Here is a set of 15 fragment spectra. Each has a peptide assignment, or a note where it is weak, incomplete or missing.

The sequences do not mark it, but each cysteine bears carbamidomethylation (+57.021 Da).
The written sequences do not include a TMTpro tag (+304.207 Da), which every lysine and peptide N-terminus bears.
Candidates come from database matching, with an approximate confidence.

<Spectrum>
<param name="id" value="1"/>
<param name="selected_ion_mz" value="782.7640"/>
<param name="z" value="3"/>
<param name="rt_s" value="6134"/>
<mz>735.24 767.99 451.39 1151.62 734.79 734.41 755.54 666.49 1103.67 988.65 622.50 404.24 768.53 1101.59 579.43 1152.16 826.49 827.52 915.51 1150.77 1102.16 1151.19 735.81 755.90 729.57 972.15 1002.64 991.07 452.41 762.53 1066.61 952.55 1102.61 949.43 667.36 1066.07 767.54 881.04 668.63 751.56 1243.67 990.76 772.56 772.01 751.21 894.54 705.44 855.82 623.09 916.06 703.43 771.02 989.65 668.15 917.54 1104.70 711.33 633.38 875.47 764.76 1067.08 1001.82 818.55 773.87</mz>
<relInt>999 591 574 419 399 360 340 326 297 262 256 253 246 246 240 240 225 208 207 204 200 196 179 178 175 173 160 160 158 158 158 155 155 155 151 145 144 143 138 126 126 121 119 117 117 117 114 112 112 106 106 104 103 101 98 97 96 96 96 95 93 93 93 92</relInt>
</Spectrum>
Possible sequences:
* SAELLGLDPTQLTDALTQR [90%]
Assignments:
404.24,y3
622.50,y11++
703.43,y6
705.44,b4
772.01,b12++
818.55,b5
875.47,b6
915.51,b15++
917.54,y8
972.15,b16++
988.65,b7
989.65,b7 iso1
1103.67,b8
1104.70,b8 iso1
1243.67,y11

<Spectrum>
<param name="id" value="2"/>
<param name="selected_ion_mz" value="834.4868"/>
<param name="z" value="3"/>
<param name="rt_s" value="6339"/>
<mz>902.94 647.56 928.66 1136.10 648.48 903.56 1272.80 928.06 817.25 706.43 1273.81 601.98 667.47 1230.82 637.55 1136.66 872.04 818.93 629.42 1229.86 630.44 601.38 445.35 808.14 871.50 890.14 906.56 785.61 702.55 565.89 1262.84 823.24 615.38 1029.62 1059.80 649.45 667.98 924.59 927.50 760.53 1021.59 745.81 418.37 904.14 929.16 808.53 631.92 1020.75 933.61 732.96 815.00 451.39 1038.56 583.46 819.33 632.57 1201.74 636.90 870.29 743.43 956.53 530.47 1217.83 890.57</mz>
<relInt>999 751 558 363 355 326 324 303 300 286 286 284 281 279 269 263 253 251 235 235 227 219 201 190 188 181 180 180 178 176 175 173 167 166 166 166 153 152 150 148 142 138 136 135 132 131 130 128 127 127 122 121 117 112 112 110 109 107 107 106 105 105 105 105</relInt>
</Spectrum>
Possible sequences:
* TNIQQAVAAAPWWLPVK [90%]
Assignments:
451.39,y1
565.89,b8++
601.38,b9++
615.38,b3-H2O or y7++
636.90,b10++
647.56,y3
648.48,y3 iso1
760.53,y4
928.06,b14++
1059.80,b7
1201.74,b9
1229.86,y7
1272.80,b10
1273.81,b10 iso1

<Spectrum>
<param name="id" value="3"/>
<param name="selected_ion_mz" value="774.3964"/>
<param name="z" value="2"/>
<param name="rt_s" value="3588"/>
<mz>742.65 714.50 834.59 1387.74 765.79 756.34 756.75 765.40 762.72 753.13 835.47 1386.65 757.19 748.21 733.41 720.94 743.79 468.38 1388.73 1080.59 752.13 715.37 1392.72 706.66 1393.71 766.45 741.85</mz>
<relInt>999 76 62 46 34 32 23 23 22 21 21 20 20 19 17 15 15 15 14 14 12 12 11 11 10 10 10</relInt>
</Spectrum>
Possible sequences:
* YMDGM(+15.99)TVGVVR [60%]
Assignments:
714.50,b3
715.37,b3 iso1
765.40,prec-H2O++
834.59,y8
835.47,y8 iso1

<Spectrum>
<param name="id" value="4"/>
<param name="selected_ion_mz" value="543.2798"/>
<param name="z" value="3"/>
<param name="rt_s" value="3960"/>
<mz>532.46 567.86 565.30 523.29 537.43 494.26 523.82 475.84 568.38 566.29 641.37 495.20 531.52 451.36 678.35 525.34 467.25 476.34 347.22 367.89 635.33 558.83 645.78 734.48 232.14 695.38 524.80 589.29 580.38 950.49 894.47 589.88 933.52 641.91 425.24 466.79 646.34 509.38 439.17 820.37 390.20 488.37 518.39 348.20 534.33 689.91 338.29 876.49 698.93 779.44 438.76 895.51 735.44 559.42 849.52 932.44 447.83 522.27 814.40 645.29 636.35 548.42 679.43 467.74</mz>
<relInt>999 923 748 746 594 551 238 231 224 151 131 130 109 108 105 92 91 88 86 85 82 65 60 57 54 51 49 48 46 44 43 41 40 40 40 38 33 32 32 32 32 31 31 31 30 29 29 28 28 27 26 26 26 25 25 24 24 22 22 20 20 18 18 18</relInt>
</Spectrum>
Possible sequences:
* SAGDVDTLAFDGR [99%]
Assignments:
232.14,y2
347.22,y3
367.89,b5++
390.20,y7++
425.24,b6++
447.83,y8++
475.84,b7++
494.26,y4
495.20,y4 iso1
523.29,b8-H2O++
532.46,b8++
537.43,prec-H2O+++
565.30,y5
566.29,y5 iso1
567.86,b9++
635.33,b4
636.35,b4 iso1
641.37,b10++
678.35,y6
679.43,y6 iso1
698.93,b11++
734.48,b5
735.44,b5 iso1
779.44,y7
849.52,b6
876.49,y8-H2O
894.47,y8
895.51,y8 iso1
932.44,b7-H2O
950.49,b7

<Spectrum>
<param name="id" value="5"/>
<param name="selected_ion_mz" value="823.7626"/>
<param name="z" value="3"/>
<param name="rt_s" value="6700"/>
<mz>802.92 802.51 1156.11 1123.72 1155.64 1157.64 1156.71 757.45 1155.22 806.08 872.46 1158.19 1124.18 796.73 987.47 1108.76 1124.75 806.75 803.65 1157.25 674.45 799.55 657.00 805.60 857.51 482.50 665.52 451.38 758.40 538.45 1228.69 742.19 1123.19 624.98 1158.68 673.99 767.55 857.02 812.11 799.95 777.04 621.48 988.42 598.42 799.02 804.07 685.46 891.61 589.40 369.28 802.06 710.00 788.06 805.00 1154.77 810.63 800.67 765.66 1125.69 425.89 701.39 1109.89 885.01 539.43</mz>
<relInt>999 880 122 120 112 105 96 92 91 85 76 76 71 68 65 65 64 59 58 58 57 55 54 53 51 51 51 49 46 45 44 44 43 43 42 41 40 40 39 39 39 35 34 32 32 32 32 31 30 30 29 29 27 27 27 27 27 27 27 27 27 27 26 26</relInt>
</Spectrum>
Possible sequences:
* KLLMM(+15.99)AGIDDCYTSAR [50%]
* KLLM(+15.99)MAGIDDCYTSAR [40%]
The site of the modification is ambiguous.
Assignments (top candidate):
742.19,b8++
757.45,y6
758.40,y6 iso1
799.55,b9++
810.63,y14++
872.46,y7
987.47,y8
988.42,y8 iso1
1157.64,y10
1228.69,y11

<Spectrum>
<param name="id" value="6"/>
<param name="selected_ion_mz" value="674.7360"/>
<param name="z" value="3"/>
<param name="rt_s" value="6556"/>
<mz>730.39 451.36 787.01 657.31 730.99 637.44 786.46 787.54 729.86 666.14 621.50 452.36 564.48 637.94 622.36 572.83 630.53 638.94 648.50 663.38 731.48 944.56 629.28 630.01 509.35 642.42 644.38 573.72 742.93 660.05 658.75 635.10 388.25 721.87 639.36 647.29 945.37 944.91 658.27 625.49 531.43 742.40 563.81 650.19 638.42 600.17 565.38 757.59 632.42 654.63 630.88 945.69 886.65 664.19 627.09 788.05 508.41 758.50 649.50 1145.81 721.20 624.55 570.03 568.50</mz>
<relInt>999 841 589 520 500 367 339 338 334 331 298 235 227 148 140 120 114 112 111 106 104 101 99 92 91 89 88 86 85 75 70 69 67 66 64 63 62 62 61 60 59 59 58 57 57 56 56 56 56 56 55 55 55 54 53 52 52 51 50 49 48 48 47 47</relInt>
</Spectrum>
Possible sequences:
* LILLEEEEQGLK [90%]
Assignments:
451.36,y1
452.36,y1 iso1
508.41,b6++
531.43,b2
564.48,y2
565.38,y2 iso1
572.83,b7++
621.50,y3
622.36,y3 iso1
637.44,b8++
644.38,b3
730.39,b10++
757.59,b4
786.46,b11++
886.65,b5

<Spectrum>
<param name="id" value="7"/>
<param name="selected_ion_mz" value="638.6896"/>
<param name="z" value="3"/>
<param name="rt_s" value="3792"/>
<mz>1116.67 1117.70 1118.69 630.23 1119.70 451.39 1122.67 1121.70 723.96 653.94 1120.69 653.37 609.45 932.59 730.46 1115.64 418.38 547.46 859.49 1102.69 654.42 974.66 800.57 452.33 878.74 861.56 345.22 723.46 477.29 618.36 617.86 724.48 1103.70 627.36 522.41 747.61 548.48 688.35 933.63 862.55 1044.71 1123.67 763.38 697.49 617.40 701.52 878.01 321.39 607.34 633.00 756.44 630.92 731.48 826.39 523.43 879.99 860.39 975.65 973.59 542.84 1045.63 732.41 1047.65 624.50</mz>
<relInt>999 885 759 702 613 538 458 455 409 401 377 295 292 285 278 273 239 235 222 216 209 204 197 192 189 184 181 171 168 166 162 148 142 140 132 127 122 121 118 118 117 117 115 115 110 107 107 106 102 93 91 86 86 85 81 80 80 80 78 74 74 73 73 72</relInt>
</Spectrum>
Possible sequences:
* DASGQPIFNASAK [90%]
Assignments:
451.39,y1
452.33,y1 iso1
522.41,y2
609.45,y3
617.40,b4-H2O
617.86,b9++
633.00,prec-H2O+++
653.37,b10++
763.38,b5
973.59,b7

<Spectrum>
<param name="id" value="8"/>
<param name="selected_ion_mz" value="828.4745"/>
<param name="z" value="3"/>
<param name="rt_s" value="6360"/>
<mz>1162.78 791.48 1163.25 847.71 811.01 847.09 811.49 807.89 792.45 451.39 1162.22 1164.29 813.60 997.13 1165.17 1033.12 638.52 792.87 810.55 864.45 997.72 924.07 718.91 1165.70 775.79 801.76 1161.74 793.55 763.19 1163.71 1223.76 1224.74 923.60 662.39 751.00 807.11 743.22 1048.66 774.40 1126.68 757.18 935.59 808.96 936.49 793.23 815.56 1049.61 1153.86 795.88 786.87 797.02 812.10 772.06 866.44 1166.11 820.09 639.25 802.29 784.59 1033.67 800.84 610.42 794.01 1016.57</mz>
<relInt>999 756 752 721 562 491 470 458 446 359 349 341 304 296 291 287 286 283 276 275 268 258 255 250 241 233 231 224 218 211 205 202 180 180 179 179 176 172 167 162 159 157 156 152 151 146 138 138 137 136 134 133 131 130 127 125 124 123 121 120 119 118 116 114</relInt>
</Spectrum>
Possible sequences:
* DAFPEAIIVKPSDIFGR [99%]
Assignments:
638.52,b3
791.48,y7
792.45,y7 iso1
810.55,y12++
847.09,b10++
864.45,b5
923.60,y14++
935.59,b6
1048.66,b7
1049.61,b7 iso1
1126.68,b15++
1161.74,b8
1223.76,y8

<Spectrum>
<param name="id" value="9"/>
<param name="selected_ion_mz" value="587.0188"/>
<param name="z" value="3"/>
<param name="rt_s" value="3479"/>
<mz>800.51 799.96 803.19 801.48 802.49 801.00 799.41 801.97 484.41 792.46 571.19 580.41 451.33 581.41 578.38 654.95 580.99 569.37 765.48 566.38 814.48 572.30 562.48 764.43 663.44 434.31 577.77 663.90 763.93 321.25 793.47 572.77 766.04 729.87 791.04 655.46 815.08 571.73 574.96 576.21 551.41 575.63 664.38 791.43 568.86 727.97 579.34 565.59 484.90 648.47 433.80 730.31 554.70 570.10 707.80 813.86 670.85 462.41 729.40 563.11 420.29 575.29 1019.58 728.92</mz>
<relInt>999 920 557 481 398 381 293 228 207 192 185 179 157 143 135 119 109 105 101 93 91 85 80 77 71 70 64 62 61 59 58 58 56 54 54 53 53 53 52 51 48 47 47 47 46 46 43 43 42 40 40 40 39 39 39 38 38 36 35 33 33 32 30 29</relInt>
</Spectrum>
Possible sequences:
* EKTPDEK [90%]
Assignments:
451.33,y1
484.41,b3++
562.48,y2-H2O
580.41,y2
580.99,prec-H2O+++
663.44,y6++
792.46,y4
793.47,y4 iso1

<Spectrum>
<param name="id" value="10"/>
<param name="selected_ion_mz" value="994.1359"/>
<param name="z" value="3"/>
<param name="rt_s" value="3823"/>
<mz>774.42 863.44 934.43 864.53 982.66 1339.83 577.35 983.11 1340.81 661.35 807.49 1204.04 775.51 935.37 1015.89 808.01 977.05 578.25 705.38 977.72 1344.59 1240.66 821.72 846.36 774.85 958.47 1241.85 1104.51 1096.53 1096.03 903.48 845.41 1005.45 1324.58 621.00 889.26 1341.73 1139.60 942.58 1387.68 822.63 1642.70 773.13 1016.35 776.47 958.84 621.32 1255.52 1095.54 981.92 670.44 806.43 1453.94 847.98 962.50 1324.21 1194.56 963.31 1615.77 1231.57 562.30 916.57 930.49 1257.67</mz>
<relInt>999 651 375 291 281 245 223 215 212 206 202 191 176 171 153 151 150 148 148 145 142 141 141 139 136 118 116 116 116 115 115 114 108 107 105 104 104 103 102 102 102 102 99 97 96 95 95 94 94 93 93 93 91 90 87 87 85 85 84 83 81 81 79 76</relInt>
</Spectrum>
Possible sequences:
* EQVLPAGQIVNCDCSAAGTQGNACR [99%]
Assignments:
562.30,b2
577.35,y5
661.35,b3
705.38,y6
774.42,b4
806.43,y7
807.49,b12++
821.72,y15++
845.41,y8-H2O
846.36,y8-NH3
863.44,y8
864.53,y8 iso1
934.43,y9
935.37,y9 iso1
942.58,b6
982.66,b7-NH3 or y18-H2O++
1005.45,y10
1240.66,b9
1241.85,b9 iso1
1339.83,b10
1340.81,b10 iso1
1453.94,b11

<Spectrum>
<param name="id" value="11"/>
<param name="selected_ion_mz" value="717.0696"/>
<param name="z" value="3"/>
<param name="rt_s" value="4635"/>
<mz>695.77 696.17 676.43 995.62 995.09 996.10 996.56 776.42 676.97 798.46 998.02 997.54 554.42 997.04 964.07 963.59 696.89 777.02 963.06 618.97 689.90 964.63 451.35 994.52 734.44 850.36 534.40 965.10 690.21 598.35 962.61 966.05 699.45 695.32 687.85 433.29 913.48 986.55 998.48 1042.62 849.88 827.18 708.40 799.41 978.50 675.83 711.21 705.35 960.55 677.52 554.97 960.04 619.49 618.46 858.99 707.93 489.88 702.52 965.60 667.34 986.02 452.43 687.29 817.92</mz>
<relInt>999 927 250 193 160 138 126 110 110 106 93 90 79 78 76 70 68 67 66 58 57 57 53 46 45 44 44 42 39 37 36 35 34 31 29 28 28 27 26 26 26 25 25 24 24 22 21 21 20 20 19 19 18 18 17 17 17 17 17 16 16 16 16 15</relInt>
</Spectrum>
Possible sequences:
* QKLEEDAEM(+15.99)K [90%]
Assignments:
451.35,y1
452.43,y1 iso1
598.35,y2
618.97,b5++
676.43,b6++
776.42,b8++
798.46,y4
799.41,y4 iso1
913.48,y5
1042.62,y6

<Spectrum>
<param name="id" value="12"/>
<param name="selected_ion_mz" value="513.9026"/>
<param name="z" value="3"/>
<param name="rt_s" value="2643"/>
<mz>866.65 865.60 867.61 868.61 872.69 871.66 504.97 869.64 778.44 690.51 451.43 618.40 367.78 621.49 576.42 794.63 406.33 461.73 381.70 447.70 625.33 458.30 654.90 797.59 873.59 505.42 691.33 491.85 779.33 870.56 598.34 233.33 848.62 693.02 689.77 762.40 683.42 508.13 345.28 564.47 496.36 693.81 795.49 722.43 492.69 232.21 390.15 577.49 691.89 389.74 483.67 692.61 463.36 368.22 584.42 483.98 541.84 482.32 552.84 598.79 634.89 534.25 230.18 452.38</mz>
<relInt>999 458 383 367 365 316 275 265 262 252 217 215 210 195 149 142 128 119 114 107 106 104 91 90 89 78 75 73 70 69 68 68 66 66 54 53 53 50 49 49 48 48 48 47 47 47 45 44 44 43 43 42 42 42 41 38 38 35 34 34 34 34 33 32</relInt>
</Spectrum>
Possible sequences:
* CCHCCLLGR [90%]
Assignments:
232.21,y2
345.28,y3
381.70,b3++
389.74,y6++
458.30,y4 or y7++
461.73,b4++
541.84,b5++
598.34,b6++
618.40,y5
625.33,b2
654.90,b7++
683.42,b8++
762.40,b3
778.44,y6
779.33,y6 iso1

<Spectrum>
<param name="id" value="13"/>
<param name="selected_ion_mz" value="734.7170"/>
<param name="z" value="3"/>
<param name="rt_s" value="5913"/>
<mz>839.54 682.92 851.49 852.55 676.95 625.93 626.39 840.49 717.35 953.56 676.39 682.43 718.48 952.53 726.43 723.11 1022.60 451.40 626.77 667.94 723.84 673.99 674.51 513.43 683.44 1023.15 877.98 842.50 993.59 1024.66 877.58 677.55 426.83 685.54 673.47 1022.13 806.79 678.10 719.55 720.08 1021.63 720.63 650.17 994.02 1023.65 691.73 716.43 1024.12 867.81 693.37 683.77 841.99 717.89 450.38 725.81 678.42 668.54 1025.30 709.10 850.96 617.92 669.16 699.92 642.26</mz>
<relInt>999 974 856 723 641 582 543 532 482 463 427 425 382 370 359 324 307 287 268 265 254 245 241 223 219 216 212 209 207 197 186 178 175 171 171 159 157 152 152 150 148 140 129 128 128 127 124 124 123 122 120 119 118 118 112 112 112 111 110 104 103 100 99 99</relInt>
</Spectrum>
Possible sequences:
* EYEIPSNLTPADVFFR [90%]
Assignments:
625.93,b8++
676.39,b9++
682.43,y12++
683.44,y5
726.43,b3
839.54,b4
840.49,b4 iso1
851.49,y7
952.53,y8

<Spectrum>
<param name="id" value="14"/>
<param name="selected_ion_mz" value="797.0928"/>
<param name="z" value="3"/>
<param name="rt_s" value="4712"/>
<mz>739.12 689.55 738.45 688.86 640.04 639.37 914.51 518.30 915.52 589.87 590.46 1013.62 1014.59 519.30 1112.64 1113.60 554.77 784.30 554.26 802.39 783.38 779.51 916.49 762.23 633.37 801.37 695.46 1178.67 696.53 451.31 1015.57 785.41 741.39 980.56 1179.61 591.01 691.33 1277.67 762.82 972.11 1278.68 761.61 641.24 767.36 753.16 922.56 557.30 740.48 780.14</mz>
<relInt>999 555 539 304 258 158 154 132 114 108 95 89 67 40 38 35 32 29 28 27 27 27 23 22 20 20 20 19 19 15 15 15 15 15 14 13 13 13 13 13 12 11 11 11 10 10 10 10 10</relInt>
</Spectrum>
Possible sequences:
* IYDPQEGAVVVLPADSQQR [90%]
Assignments:
518.30,y4
519.30,y4 iso1
589.87,b8++
633.37,y5
639.37,b9++
688.86,b10++
738.45,b11++
783.38,y7-H2O
784.30,y7-NH3
785.41,y7-NH3 iso1
914.51,y8
915.52,y8 iso1
1013.62,y9
1014.59,y9 iso1
1112.64,y10
1277.67,b9
1278.68,b9 iso1

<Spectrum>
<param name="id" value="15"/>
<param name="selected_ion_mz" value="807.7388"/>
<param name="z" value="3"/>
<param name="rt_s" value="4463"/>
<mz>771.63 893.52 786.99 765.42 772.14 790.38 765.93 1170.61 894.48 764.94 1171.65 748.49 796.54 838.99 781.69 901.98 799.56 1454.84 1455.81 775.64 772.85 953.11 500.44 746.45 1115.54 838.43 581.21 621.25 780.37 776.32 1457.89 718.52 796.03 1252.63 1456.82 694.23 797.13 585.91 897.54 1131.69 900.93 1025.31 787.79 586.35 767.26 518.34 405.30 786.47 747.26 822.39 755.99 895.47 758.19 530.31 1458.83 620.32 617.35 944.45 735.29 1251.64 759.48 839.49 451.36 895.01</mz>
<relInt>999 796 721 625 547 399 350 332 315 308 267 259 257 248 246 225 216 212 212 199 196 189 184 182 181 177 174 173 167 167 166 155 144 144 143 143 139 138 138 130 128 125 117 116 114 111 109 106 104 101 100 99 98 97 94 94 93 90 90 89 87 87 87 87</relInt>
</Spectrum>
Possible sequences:
* TLEMNPCTPNNVEVLETR [90%]
Assignments:
405.30,y3
518.34,y4
585.91,y10++
617.35,y5
746.45,y6
747.26,y6 iso1
764.94,y13++
822.39,y14++
838.43,b12++
893.52,b5
894.48,b5 iso1
1170.61,y10
1171.65,y10 iso1
1251.64,b8

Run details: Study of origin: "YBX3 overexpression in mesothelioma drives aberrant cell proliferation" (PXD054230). The origin of the sample is Homo sapiens. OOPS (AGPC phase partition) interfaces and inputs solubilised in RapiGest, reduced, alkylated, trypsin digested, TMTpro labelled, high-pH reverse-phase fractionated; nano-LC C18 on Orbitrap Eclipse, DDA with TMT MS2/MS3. Experimental condition: material: cultured cells; extract: OOPS interface (RNA-bound proteins); mixed conditions: mesothelioma patient-derived cell lines 7T, 8T, 13T and healthy primary control cells. Enzyme: trypsin. The experiment used CID for fragmentation. MS2 resolution: low (0.5 m/z tolerance).